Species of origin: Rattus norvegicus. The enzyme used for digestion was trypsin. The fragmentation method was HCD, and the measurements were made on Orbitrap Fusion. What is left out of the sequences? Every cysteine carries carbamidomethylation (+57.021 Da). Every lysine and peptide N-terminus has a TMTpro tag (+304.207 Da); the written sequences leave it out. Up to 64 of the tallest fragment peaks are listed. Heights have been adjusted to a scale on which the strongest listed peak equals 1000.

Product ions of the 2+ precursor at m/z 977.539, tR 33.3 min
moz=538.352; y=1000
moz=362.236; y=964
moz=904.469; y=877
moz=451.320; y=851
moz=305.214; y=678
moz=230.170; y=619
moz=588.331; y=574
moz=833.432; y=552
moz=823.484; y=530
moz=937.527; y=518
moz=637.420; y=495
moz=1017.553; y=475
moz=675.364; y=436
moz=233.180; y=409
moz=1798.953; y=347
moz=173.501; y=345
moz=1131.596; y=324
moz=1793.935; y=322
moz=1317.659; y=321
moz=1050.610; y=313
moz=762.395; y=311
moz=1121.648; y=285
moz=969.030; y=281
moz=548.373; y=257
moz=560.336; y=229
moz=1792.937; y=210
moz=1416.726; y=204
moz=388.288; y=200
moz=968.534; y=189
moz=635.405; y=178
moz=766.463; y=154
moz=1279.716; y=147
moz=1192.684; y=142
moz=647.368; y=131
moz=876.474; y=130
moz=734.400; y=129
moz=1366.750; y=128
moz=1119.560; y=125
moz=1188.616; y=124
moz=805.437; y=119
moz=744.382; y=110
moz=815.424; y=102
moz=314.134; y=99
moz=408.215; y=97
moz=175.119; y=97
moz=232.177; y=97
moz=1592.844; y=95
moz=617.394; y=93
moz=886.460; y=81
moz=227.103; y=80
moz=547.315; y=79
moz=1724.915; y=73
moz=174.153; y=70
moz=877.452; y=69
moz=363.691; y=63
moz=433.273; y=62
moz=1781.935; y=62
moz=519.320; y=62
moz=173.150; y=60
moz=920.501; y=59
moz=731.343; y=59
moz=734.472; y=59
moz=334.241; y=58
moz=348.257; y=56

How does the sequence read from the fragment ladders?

Precursor at m/z 977.539 and 2+, hence neutral mass 1953.063 Da.

Series: y; read from: C-terminus; start: water plus a proton (19.018):
y1 451.320: +432.302 = K(+304.21)
y2 538.352: +87.032 = S
y3 637.420: +99.068 = V
y4 766.463: +129.043 = E
y5 823.484: +57.021 = G
y6 937.527: +114.043 = N
y7 1050.610: +113.083 = L/I
y8 1121.648: +71.038 = A
y9 1192.684: +71.036 = A
y10 1279.716: +87.032 = S
y11 1366.750: +87.034 = S
y13 1592.844: +226.094 = possibly E + P
Spacing between the final y ion and MH+: 361.23 = G with the terminal +304.21

Reading the b ions from the N-terminus, with a proton (1.007) as the start:
b1 362.236: +361.229 = G with the terminal +304.21
b3 588.331: +226.095 = possibly E + P
b4 675.364: +87.033 = S
b5 762.395: +87.031 = S
b6 833.432: +71.037 = A
b7 904.469: +71.037 = A
b8 1017.553: +113.084 = L/I
b9 1131.596: +114.043 = N
b10 1188.616: +57.020 = G
b11 1317.659: +129.043 = E
b12 1416.726: +99.067 = V
Final b -> MH+ less water: 519.33 = possibly K(+304.21) + S

Together the steps give G<gap 226.095>SSAALNGEVSK, with each open stretch written as its mass. I and L are not distinguished.

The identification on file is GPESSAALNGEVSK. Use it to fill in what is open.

Gap 226.095 -> PE (226.095)
The peptide's calculated mass is 1953.066 Da.

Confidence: 99%
Marked peaks:
m/z 451.320: y(1)
m/z 538.352: y(2)
m/z 637.420: y(3)
m/z 766.463: y(4)
m/z 823.484: y(5)
m/z 937.527: y(6)
m/z 1050.610: y(7)
m/z 1121.648: y(8)
m/z 1192.684: y(9)
m/z 1279.716: y(10)
m/z 1366.750: y(11)
m/z 1592.844: y(13)
m/z 362.236: b(1)
m/z 588.331: b(3)
m/z 675.364: b(4)
m/z 762.395: b(5)
m/z 833.432: b(6)
m/z 904.469: b(7)
m/z 1017.553: b(8)
m/z 1131.596: b(9)
m/z 1188.616: b(10)
m/z 1317.659: b(11)
m/z 1416.726: b(12)
m/z 920.501: y(6)-NH3
m/z 744.382: b(5)-H2O
m/z 815.424: b(6)-H2O
m/z 886.460: b(7)-H2O
m/z 334.241: a(1)
m/z 560.336: a(3)
m/z 647.368: a(4)
m/z 734.400: a(5)
m/z 805.437: a(6)
m/z 876.474: a(7)
m/z 968.534: precursor-H2O²⁺
m/z 969.030: precursor-NH3²⁺
m/z 227.103: internal PE
m/z 314.134: internal PES
m/z 305.214: cleaved tag